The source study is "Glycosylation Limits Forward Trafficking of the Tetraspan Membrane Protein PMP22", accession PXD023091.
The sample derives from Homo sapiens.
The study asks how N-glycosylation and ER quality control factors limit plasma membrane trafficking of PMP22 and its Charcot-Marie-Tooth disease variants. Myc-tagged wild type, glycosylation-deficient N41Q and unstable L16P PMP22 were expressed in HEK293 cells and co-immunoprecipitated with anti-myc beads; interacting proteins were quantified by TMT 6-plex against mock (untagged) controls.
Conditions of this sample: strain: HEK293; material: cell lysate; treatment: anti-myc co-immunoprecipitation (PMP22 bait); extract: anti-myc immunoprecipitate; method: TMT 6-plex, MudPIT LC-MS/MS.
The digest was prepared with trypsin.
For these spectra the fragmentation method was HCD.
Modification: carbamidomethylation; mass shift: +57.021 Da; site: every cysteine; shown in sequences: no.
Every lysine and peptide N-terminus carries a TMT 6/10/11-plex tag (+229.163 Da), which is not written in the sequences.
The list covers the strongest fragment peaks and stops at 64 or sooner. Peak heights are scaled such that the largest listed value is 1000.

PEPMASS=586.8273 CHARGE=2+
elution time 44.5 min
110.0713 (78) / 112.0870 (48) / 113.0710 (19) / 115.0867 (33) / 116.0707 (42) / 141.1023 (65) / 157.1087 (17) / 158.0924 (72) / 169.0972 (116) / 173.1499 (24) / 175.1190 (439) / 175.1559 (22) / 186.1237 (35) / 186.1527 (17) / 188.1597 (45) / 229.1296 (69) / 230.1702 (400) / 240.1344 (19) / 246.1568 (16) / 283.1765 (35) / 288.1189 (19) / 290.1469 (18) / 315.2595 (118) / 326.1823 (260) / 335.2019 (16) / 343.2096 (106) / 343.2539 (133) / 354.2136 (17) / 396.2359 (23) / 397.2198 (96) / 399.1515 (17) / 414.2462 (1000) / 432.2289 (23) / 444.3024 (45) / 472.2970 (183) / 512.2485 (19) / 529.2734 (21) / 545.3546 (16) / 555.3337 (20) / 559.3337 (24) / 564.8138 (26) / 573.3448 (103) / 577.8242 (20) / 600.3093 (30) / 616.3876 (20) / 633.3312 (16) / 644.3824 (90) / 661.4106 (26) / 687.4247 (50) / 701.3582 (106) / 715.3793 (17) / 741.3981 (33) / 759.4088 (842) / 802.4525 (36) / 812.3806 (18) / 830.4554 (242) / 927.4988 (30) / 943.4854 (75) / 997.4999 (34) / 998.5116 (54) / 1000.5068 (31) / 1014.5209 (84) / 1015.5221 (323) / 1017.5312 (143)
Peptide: LETADAPAR
Conf.: near certain
PTMs: only the fixed ones
Theoretical neutral mass: 1171.6400 Da
Precursor error: +0.0 ppm
Backbone bonds with an ion: 8 of 8
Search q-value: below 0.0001
Residues the ladder does not order: none
Ions assigned: 175.1190 y1, 246.1568 y2, 343.2096 y3, 414.2462 y4, 529.2734 y5, 600.3093 y6, 701.3582 y7, 343.2539 b1, 472.2970 b2, 573.3448 b3, 644.3824 b4, 759.4088 b5, 927.4988 b7, 157.1087 y1-H2O, 158.0924 y1-NH3, 229.1296 y2-NH3, 326.1823 y3-NH3, 396.2359 y4-H2O, 397.2198 y4-NH3, 512.2485 y5-NH3, 555.3337 b3-H2O, 741.3981 b5-H2O, 315.2595 a1, 444.3024 a2, 545.3546 a3, 616.3876 a4, 577.8242 prec-H2O++, 141.1023 int AP-CO, 169.0972 int AP, 240.1344 int APA, 288.1189 int TAD, 112.0870 imm R-NH3, 230.1702 intact tag